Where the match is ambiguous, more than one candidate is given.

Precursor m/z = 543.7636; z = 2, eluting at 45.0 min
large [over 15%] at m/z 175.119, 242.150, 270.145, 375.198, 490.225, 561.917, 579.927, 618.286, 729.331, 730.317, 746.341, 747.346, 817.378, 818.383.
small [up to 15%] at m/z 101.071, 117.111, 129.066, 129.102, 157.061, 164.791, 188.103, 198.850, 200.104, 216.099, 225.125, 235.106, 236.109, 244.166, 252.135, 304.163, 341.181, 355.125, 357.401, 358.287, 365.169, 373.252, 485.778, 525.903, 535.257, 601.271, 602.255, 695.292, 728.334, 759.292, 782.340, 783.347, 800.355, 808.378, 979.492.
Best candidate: (fo)-QIAQQDAER
ID confidence: very likely
Competing matches: n/a
Modifications: formylation on the N-terminus
Monoisotopic mass: 1085.5102 Da
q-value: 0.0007
Annotation:
Q immonium: 101.071
a1: 129.066
b1: 157.061
y1: 175.119
internal-AQ: 200.104
a2: 242.150
b2-18: 252.135
b2: 270.145
y2: 304.163
b3: 341.181
y3: 375.198
y4: 490.225
y5: 618.286
y6-18: 728.334
y6: 746.341
y7-17: 800.355
y7: 817.378

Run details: The sample derives from Saccharomyces cerevisiae. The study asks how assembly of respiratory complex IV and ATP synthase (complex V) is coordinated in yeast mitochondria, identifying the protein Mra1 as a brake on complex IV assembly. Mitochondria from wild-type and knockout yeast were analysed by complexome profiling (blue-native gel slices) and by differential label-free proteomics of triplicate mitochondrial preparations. Recorded for this sample: material: mitochondria. Digestion: trypsin. Acquisition was done on Orbitrap Exploris 480.